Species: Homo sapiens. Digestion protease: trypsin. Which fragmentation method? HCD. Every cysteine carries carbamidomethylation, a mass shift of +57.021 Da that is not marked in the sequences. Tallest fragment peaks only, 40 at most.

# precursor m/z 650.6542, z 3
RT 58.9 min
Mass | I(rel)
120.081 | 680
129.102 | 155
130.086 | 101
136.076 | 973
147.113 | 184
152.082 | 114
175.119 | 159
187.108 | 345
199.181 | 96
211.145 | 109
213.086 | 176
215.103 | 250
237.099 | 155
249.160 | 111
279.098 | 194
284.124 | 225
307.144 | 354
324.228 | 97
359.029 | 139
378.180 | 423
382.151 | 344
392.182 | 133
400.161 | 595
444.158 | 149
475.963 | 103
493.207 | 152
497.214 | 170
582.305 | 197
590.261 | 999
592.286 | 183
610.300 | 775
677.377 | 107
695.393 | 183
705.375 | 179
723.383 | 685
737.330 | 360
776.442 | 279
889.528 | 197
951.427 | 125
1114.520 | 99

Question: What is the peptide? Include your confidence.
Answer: (ac)-HGYPLIIYDVFPDACK
Probability: 99%

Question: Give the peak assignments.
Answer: 590.26 = y5+, 136.08 = imm Y, 610.30 = b5+, 723.38 = b6+, 120.08 = imm F, 400.16 = b3+, 378.18 = y3+, 737.33 = y6+, 307.14 = y2+, 187.11 = int. DV-CO, 382.15 = b3-H2O+, 215.10 = int. DV, 284.12 = int. PDA, 582.31 = a5+, 279.10 = int. YD, 147.11 = y1+, 592.29 = b5-H2O+, 695.39 = a6+, 705.38 = b6-H2O+, 213.09 = int. PD, 497.21 = b4+, 129.10 = y1-H2O+, 237.10 = b2+, 493.21 = y4+, 444.16 = int. PDAC, 392.18 = int. IYD, 951.43 = y8+, 152.08 = a1+, 211.15 = int. PL, 130.09 = y1-NH3+, 324.23 = int. PLI

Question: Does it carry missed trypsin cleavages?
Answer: Zero.

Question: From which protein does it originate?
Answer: 3-hydroxyisobutyrate dehydrogenase, mitochondrial (HIBADH, P31937), residues 61 to 76.

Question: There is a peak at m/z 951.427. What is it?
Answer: The identity of the m/z 951.427 peak is y8+: the last 8 residues (DVFPDACK), charge 1+.

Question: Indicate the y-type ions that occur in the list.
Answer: y1, y2, y3, y4, y5, y6 and y8.